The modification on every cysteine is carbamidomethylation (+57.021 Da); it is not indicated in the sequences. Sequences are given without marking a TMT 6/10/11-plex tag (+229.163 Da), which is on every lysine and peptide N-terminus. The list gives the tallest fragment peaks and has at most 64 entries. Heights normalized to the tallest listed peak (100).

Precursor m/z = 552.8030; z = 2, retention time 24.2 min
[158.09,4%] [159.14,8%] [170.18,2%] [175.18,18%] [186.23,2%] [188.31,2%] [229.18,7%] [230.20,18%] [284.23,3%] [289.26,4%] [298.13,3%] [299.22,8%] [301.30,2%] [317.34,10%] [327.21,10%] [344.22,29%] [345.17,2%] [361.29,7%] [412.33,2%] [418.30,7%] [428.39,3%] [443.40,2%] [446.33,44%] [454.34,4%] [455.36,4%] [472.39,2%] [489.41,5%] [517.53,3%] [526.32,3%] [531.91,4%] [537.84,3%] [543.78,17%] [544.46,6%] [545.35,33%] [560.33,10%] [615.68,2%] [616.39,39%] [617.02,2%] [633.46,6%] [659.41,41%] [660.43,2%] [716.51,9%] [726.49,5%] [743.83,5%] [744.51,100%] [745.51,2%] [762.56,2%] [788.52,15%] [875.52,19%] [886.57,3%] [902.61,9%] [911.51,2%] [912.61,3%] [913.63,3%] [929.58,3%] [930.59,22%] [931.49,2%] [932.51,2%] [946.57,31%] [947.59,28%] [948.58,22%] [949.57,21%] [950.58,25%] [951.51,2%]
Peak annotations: b5 = 744.51 | b2 = 446.33 | y5 = 659.41 | b4 = 616.39 | b3 = 545.35 | y2-NH3 = 344.22 | b6 = 930.59 | y1 = 175.18 | precursor-H2O^2+ = 543.78 | y6 = 788.52 | b1 = 317.34 | y4 = 560.33 | a5 = 716.51 | a6 = 902.61 | imm(W) = 159.14 | a2 = 418.30 | y2 = 361.29 | b5-H2O = 726.49 | y3 = 489.41 | a1 = 289.26 | y1-NH3 = 158.09 | a3 = 517.53 | b6-NH3 = 913.63 | b6-H2O = 912.61 | b2-H2O = 428.39 | b5 isotope = 745.51 | b6 isotope = 931.49 | y5 isotope = 660.43
Candidate sequences:
1. SEVAQWR - 99%
Elemental formula: C46[13C]4H78N13[15N]O14
Calculated mass: 1103.5926 Da
Matched intensity: 64%
Backbone bonds with an ion: 6 of 6
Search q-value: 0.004
Residues whose order the peaks leave open: none

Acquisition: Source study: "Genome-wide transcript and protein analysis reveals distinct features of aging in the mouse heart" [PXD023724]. The sample is from Mus musculus. The sample: strain: Diversity Outbred; material: heart; mixed in run: 10 mice of ages 6, 12 and 18 months, both sexes. The peptides result from digestion with trypsin. Fragmentation by CID; spectra measured on Orbitrap Fusion. Fragment m/z values are accurate only to about 0.5.